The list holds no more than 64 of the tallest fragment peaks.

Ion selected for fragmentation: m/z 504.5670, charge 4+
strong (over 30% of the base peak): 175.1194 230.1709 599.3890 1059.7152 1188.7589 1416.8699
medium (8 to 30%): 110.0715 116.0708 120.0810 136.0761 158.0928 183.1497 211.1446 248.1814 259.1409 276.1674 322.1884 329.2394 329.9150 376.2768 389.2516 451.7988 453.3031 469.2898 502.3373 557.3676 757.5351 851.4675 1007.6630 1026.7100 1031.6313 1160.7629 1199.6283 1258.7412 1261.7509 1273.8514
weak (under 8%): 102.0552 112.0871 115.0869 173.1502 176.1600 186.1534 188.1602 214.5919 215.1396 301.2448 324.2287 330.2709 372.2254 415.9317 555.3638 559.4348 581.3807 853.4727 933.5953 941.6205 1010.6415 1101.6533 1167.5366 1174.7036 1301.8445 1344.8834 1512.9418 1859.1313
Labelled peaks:
- y1 +R, 175.1194
- y2 +T, 276.1674
- y3 +L, 389.2516
- y4 +L, 502.3373
- y5 +P, 599.3890
- b3 +(tmt)-K(tmt)K(tmt)D, 1059.7152
- b4 +E, 1188.7589
- b5 +L, 1301.8445
- b6 +D, 1416.8699
- y1-NH3, 158.0928
- y2-NH3, 259.1409
- y3-NH3, 372.2254
- y5-H2O, 581.3807
- a1, 559.4348
- a4, 1160.7629
- a5, 1273.8514
- internal PL-CO, 183.1497
- internal PL, 211.1446
- internal LT, 215.1396
- internal PLL, 324.2287
- E immonium, 102.0552
- R-NH3 immonium, 112.0871
- intact tag, 230.1709
Assignment: (tmt)-K(tmt)K(tmt)DELDPLLTR (prob. 99%)
Formula: C82[13C]12H162N19[15N]3O25; Calculated monoisotopic mass: 2014.2395 Da; Error: -0.3 ppm; Share of listed intensity explained: 60%; Backbone bonds with an ion: 8 of 10; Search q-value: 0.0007; Protein match: Pre-mRNA-splicing factor CWC22 homolog (CWC22, Q9HCG8); Protein positions: 118-128; Species: Homo sapiens; Residues the ladder does not order: K1-D3

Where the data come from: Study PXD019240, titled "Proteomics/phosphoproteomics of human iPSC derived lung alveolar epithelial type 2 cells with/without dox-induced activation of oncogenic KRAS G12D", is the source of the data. The sample originates from Homo sapiens. Protein digestion was performed with trypsin. Acquisition was done on Q Exactive HF-X. Multiply charged fragments may be listed at their singly charged m/z, since the data were charge-deconvoluted.